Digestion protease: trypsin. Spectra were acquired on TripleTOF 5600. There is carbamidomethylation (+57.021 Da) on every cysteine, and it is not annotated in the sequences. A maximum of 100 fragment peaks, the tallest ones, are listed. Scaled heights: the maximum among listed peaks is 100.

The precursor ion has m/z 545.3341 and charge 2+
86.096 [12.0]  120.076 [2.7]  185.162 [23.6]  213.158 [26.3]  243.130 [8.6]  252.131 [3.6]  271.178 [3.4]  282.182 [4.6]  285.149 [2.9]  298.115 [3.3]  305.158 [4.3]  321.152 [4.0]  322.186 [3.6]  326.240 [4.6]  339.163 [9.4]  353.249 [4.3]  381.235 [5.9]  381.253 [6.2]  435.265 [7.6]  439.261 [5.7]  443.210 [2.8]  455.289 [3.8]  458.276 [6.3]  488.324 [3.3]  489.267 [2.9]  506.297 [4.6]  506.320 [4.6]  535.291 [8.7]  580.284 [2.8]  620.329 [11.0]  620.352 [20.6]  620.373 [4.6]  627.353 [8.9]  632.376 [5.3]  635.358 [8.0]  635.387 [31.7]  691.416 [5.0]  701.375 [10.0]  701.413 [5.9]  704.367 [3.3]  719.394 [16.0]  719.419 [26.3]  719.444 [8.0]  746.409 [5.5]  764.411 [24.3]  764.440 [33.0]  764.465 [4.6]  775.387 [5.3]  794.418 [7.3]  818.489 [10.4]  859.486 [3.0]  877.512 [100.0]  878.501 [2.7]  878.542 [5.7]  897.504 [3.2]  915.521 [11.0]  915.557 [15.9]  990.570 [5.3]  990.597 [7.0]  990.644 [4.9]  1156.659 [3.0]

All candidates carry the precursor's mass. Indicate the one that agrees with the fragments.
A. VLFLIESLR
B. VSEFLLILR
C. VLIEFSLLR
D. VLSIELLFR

Pick C, VLIEFSLLR.

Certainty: very strong, 99%
Assigned peaks:
L/I immonium: 86.096
a2: 185.162
b2: 213.158
y2-17: 271.178
b3: 326.240
y7(2+): 439.261
b4: 455.289
y4: 488.324
y5: 635.387
y6-18: 746.409
y6: 764.440
y7: 877.512
b8: 915.557
y8: 990.597